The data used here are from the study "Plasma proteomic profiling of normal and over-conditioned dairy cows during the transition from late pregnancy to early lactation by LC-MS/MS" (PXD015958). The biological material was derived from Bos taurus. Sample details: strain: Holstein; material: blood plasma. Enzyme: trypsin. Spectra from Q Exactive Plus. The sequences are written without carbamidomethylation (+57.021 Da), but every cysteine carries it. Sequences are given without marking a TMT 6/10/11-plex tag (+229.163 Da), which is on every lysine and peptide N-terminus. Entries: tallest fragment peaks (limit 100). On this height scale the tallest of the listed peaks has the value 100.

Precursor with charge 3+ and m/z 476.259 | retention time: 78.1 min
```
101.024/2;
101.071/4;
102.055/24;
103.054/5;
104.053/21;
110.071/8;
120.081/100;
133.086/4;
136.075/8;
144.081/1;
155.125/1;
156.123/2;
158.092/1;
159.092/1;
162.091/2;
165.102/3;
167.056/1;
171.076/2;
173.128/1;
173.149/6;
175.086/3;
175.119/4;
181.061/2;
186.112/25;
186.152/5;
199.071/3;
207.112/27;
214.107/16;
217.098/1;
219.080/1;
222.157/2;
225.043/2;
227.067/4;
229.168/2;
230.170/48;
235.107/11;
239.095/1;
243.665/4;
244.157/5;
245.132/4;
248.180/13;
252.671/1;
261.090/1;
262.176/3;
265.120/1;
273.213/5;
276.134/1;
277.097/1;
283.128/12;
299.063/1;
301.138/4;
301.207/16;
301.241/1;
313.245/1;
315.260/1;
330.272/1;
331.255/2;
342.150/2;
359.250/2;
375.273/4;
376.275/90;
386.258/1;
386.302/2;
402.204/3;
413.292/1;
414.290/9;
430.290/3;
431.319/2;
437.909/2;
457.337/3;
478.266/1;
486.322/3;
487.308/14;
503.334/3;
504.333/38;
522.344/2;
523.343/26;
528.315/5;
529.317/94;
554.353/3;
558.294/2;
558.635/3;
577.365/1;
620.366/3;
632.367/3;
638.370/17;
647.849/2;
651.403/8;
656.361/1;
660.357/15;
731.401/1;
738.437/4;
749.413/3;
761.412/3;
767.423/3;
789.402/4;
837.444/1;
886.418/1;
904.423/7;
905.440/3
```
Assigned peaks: immonium F 120.08 | b3 529.32 | y1 376.28 | whole tag 230.17 | y2 523.34 | immonium E 102.06 | immonium M 104.05 | y3 638.37 | b1 301.21 | b4 660.36 | b2 414.29 | b6 904.42 | a1 273.21 | b5 789.40 | a4 632.37 | y3-H2O 620.37 | y2++ 262.18 | y1-NH3 359.25 | internal-ME 261.09 | b6-H2O 886.42
Assignment: ALDMEDFK (99%)
PTMs: only the fixed ones
Explained intensity: 59%
Protein match: Inter-alpha-trypsin inhibitor heavy chain 2 (ITIH2, A0AAA9RW75)
Position in protein: 232-239
Observed mass: 1425.755 Da
Residues the ladder does not order: none